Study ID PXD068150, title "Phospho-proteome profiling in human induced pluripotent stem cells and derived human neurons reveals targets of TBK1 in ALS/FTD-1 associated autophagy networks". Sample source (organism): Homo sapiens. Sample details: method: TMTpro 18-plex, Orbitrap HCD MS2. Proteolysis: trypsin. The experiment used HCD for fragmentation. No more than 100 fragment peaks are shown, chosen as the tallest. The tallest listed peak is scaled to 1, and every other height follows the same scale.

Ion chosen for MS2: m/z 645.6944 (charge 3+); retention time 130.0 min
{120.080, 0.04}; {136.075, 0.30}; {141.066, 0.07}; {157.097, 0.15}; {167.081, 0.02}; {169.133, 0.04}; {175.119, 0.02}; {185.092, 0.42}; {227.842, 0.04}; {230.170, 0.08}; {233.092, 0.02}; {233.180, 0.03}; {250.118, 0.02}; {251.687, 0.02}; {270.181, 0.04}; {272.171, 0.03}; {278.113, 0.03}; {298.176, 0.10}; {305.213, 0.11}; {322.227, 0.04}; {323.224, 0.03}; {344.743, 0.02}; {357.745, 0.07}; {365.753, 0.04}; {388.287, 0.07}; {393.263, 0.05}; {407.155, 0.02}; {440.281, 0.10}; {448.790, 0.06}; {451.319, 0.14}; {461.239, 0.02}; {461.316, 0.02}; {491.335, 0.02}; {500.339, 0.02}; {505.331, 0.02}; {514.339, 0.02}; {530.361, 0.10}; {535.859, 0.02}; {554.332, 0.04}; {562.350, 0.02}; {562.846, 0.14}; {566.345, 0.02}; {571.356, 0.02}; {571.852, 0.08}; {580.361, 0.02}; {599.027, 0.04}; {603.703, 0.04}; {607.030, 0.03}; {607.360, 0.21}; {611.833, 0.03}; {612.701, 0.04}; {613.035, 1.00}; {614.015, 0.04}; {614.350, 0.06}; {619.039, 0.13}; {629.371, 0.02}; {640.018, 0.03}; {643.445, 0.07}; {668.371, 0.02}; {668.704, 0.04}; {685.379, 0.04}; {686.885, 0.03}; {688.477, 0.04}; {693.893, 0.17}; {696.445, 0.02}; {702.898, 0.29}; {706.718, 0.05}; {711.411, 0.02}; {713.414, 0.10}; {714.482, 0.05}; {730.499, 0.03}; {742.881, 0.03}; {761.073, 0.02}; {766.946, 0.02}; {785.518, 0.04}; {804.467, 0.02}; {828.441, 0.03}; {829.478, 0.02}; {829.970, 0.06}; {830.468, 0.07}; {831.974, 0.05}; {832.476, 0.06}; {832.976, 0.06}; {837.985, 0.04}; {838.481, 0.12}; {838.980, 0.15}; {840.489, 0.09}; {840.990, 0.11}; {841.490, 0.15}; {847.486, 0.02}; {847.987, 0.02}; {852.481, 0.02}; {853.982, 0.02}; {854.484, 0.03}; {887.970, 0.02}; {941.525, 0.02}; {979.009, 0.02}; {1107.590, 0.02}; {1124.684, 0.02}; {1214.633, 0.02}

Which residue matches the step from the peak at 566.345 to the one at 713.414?
The residue mass of phenylalanine (F) is 147.068, which matches the gap of 147.069.

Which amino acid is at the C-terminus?
K = lysine.

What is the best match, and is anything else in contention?
(tmtpro)-RLRPS(ph)LDFDK(tmtpro)
Posterior probability: 0.99

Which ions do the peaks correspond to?
451.319 y1, 566.345 y2, 713.414 y3, 828.441 y4, 941.525 y5, 461.316 b1, 730.499 b3, 365.753 b3^2, 611.833 b7^2, 742.881 b9^2, 1107.590 y7-H3PO4, 448.790 b5-H3PO4^2, 505.331 b6-H3PO4^2, 1124.684 b7-H3PO4, 562.846 b7-H3PO4^2, 693.893 b9-H3PO4^2, 613.035 parent-H3PO4^3, 640.018 parent-NH3^3, 120.080 imm F, 305.213 cleaved tag

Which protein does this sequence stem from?
Protein FAM53C (FAM53C, Q9NYF3), residues 295 to 304.